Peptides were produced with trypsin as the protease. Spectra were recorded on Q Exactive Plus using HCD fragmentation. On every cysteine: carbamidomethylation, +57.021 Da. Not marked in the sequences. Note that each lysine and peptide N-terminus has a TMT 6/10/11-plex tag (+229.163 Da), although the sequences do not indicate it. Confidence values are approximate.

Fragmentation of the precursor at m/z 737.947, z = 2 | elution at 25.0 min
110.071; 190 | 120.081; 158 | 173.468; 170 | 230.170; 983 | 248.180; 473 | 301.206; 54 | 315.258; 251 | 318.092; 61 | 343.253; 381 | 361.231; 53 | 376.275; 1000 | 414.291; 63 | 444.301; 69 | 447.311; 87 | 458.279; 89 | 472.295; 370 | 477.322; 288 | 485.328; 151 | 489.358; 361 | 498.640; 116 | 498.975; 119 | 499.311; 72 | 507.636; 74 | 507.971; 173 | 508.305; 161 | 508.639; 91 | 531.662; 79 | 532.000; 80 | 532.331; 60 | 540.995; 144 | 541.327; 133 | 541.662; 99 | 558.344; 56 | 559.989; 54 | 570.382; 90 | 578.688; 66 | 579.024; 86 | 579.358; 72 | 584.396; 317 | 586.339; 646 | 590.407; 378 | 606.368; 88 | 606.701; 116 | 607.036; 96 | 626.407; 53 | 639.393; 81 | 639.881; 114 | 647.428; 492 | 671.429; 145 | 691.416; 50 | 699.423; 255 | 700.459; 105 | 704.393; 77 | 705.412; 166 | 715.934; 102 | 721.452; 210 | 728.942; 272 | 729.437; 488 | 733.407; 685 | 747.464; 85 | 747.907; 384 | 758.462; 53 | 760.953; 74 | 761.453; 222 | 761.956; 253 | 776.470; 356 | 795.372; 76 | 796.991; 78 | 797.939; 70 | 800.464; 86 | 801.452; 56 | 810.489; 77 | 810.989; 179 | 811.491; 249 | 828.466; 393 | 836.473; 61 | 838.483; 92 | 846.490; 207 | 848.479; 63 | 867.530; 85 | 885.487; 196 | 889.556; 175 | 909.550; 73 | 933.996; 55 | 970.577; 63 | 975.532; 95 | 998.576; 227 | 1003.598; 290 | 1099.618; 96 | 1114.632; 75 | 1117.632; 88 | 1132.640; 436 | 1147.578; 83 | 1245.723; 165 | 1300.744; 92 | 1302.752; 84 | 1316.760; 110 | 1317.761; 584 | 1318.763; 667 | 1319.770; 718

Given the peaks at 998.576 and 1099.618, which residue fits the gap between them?
With a residue mass of 101.048, threonine (T) matches the gap of 101.042.

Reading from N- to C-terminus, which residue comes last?
Lysine (K).

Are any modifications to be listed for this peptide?
No.

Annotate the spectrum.
y1 +K 376.275, y2 +T 477.322, y3 +L 590.407, y4 +G 647.428, y5 +E 776.470, y6 +L 889.556, y7 +N 1003.598, y8 +E 1132.640, b1 +I 343.253, b2 +E 472.295, b3 +N 586.339, b4 +L 699.423, b5 +E 828.466, b6 +G 885.487, b7 +L 998.576, b8 +T 1099.618, y5-H2O 758.462, y8-H2O 1114.632, a1 315.258, a2 444.301, a3 558.344, a4 671.429, a7 970.577, p-H2O(2+) 728.942, p-NH3(2+) 729.437, whole tag 230.170

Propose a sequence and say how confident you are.
  IENLEGLTK, 99%

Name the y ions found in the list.
y1, y2, y3, y4, y5, y6, y7 and y8.

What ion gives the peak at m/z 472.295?
The peak at m/z 472.295 comes from b2, that is, the first 2 residues (IE), charge 1+.

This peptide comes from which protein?
Protein phosphatase 1 regulatory subunit 7 (CTHT_0056940, G0SCE6, Chaetomium thermophilum), residues 212 to 220.